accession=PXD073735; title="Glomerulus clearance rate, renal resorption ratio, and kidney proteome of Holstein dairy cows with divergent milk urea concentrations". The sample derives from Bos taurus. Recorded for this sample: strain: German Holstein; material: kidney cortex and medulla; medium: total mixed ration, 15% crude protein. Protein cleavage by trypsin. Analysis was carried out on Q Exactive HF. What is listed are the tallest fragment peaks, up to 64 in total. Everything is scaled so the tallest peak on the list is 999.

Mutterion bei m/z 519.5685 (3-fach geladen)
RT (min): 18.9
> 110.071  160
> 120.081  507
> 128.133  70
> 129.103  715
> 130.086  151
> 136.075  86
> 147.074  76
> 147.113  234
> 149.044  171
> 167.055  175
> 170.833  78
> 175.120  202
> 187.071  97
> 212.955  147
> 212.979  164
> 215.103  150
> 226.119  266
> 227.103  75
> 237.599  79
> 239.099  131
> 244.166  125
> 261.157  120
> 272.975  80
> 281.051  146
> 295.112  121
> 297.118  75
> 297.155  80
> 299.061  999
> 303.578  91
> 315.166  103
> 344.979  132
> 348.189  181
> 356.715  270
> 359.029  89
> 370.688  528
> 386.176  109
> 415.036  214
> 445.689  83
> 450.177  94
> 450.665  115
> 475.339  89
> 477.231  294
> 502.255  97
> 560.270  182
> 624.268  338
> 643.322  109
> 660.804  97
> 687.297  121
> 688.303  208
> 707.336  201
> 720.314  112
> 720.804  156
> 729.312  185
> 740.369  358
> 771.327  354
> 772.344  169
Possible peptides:
1. VDKANEEFM(ox)ESNK (confident, 99%)
Elemental formula: C64H101N17O26S | Calculated monoisotopic mass: 1555.6824 Da | Precursor mass error: +0.8 ppm | Share of listed intensity explained: 39% | Bond coverage: 8 of 12 | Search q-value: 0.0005 | Protein's organism: Bos taurus | Precursor neutral mass: 1555.684 Da | Order not fixed by the main ion series: K3-E7
Peak identities: 129.103 (y1-18); 120.081 (immonium F); 771.327 (y6); 624.268 (y5); 477.231 (y4); 147.113 (y1); 707.336 (y6-64); 729.312 (y12(2+)); 560.270 (y5-64); 348.189 (y3); 720.804 (y12-17(2+)); 130.086 (y1-17); 215.103 (b2); 261.157 (y2); 720.314 (y12-18(2+)); 386.176 (y6(2+)); 315.166 (int(DKA))